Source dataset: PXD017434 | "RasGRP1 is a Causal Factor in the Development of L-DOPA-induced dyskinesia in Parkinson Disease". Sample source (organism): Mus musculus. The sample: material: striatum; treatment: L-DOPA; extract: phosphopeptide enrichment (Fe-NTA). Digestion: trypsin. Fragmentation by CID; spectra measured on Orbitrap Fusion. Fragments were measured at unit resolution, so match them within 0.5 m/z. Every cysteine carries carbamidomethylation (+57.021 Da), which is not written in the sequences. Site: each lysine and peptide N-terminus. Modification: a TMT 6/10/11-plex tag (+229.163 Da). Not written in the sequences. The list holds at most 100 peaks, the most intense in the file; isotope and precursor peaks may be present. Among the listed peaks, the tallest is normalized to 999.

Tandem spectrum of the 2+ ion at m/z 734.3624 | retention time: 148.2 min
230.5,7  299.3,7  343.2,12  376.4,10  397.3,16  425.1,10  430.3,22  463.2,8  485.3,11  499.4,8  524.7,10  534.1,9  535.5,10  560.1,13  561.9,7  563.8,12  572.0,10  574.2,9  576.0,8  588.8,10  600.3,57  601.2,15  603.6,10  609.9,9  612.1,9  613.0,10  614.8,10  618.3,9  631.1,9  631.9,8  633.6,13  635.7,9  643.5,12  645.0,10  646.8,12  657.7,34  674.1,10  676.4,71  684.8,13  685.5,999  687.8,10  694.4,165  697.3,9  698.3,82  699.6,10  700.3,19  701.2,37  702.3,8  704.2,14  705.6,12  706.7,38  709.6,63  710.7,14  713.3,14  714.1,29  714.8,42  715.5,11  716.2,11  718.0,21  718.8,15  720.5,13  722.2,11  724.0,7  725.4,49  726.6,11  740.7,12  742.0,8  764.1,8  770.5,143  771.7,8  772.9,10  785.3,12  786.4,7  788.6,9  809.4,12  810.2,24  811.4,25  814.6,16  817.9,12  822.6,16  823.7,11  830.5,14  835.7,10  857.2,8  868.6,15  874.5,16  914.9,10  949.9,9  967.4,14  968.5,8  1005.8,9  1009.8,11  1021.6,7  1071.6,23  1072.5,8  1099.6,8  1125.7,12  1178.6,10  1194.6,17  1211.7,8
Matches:
1) S[Phospho]WDLGGISAPR | 0.99
Modifications: phosphorylation on S1
Chemical formula: C59[13C]4H100N16[15N]O21P
Monoisotopic mass: 1466.7122 Da
Intensity explained: 51%
Bond coverage: 4 of 10
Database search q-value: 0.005
Protein match: PH and SEC7 domain-containing protein 1 (Psd, Q5DTT2)
Position in protein: 126-136
Organism: Mus musculus
Fragment annotation: 430.3 is y4, 485.3 is b2-H3PO4, 600.3 is b3-H3PO4, 601.2 is b3-H3PO4 13C, 685.5 is parent-H3PO4^2, 698.3 is b3, 725.4 is parent-H2O^2, 770.5 is y8 or b5-H3PO4, 811.4 is b4, 1071.6 is y10, 1072.5 is y10 13C